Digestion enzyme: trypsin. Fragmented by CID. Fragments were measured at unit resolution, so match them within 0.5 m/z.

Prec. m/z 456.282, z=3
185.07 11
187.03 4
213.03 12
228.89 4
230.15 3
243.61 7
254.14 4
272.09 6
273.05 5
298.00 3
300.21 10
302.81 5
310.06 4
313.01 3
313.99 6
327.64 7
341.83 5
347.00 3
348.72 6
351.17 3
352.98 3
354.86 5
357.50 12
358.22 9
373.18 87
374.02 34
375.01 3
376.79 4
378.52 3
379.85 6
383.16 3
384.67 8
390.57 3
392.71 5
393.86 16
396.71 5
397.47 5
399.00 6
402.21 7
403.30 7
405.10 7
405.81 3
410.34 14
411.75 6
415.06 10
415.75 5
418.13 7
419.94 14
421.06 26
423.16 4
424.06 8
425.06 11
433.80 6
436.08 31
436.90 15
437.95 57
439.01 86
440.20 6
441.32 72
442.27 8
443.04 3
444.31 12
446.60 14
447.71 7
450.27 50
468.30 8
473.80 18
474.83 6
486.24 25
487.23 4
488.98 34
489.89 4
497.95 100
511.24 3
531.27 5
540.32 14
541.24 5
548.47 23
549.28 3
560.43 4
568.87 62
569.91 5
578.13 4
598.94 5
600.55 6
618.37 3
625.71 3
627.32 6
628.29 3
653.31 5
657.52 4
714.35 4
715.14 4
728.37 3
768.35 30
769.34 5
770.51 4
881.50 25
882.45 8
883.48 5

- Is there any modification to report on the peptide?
  Nope.

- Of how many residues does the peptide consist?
  Residue count: 12.

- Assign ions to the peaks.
  y(2) +PR: 272.09
y(3) +T: 373.18
y(4) +L: 486.24
y(6) +DL: 714.35
y(6)++: 357.50
b(2) +VL: 213.03
b(5) +DLV: 540.32
b(6) +L: 653.31
b(7) +D: 768.35
b(7)++: 384.67
b(8) +L: 881.50
b(9)++ +L: 497.95
b(10)++ +T: 548.47
y(4)-H2O: 468.30
b(9)-H2O++: 488.98
a(2): 185.07
y(5)++ or a(3): 300.21
b(8)++ or b(4): 441.32
p-H2O+++: 450.27
y(4) isotope: 487.23
b(5) isotope: 541.24
b(7) isotope: 769.34
b(8) isotope: 882.45

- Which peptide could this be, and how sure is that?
  VLDLVLDLLTPR (99%)

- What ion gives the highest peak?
  The peak at m/z 497.95 is the ion b(9)++, which here means the first 9 residues (VLDLVLDLL), charge 2+.

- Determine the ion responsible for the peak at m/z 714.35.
  That peak, m/z 714.35, is y(6): the last 6 residues (DLLTPR), charge 1+.

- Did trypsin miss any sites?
  There are none.